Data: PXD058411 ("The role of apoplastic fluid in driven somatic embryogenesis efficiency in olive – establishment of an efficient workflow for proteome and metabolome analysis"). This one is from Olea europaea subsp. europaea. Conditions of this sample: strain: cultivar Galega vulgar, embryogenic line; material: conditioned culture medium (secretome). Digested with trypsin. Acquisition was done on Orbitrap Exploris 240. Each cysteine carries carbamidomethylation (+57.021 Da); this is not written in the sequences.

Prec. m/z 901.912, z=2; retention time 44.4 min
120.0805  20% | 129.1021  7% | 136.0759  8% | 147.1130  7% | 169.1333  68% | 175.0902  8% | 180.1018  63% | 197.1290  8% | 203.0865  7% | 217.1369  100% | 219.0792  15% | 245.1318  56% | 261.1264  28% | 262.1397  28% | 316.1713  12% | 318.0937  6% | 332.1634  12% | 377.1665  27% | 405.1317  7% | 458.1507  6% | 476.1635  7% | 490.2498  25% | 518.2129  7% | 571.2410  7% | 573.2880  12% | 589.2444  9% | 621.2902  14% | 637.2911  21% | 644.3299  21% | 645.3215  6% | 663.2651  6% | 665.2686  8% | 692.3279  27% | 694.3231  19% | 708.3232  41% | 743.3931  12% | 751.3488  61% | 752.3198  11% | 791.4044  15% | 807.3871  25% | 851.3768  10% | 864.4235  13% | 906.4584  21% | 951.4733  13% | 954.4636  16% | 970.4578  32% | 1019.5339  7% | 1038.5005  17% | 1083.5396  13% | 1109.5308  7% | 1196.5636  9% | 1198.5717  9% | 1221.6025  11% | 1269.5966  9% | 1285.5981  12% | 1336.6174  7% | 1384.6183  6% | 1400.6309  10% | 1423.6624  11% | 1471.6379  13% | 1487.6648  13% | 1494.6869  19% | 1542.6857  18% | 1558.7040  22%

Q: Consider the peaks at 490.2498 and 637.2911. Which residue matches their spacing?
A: Gap of 147.0413 observed, consistent with residue mass 147.0354 for methionine (M) with oxidation.

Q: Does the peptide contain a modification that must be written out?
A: Yes. What should be reported: oxidation on M12.

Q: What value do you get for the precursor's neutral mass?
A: The calculation (m/z − 1.00728) × 2 returns 1801.809 Da.

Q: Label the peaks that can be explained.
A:
| m/z | ion |
|---|---|
| 147.1130 | y_1 |
| 262.1397 | y_2 |
| 377.1665 | y_3 |
| 490.2498 | y_4 |
| 637.2911 | y_5 |
| 708.3232 | y_6 |
| 807.3871 | y_7 |
| 970.4578 | y_8 |
| 1083.5396 | y_9 |
| 1198.5717 | y_10 |
| 1285.5981 | y_11 |
| 1400.6309 | y_12 |
| 1487.6648 | y_13 |
| 1558.7040 | y_14 |
| 245.1318 | b_2 |
| 316.1713 | b_3 |
| 129.1021 | y_1-H2O |
| 573.2880 | y_5-CH4SO |
| 644.3299 | y_6-CH4SO |
| 743.3931 | y_7-CH4SO |
| 906.4584 | y_8-CH4SO |
| 1221.6025 | y_11-CH4SO |
| 1423.6624 | y_13-CH4SO |
| 217.1369 | a_2 |
| 318.0937 | int. DSD |
| 332.1634 | int. AM[+15.9949]I |
| 136.0759 | Imm-Y |

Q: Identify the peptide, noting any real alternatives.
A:
1) IMASDSDLYVAM[+15.9949]IDDK (prob. 99%)

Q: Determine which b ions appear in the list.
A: b2 and b3.

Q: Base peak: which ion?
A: The annotation at m/z 217.1369 is a_2, which stands for the first 2 residues (IM), charge 1+, minus CO.

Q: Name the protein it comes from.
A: Alpha-amylase (OLEA9_A096404, A0A8S0RI73), residues 376 to 391; the same sequence is also encoded elsewhere (other genes: 2).